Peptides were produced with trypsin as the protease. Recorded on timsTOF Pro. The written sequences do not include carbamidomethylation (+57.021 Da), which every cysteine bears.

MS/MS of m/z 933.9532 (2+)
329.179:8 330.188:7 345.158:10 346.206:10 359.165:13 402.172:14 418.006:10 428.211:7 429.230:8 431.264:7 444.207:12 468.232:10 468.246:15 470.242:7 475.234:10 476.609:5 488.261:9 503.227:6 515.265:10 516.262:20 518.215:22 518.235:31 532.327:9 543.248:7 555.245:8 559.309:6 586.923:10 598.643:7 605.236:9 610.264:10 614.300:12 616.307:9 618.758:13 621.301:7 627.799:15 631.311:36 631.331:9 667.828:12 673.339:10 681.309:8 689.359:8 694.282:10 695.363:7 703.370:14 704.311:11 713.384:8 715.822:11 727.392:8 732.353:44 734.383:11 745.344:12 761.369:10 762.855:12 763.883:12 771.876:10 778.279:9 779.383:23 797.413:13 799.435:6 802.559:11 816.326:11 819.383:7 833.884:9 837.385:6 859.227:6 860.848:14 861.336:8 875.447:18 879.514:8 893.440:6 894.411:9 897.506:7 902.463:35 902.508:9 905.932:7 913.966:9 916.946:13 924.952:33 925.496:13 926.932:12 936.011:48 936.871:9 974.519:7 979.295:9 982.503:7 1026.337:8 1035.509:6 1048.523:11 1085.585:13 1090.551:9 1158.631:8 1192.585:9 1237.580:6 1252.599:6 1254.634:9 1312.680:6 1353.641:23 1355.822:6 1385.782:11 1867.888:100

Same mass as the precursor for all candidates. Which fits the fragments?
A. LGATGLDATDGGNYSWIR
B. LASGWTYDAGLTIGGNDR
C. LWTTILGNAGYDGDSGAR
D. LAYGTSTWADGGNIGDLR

Option B: LASGWTYDAGLTIGGNDR.

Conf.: 0.99
Peak assignments: 732.35 is y7, 631.31 is y6, 902.46 is y9, 924.95 is p-H2O++, 518.24 is y5, 779.38 is b7, 402.17 is ASGW internal, 667.83 is y13-H2O++, 614.30 is y6-NH3, 761.37 is b7-H2O, 515.27 is b5, 616.31 is b6, 894.41 is b8, 329.18 is b4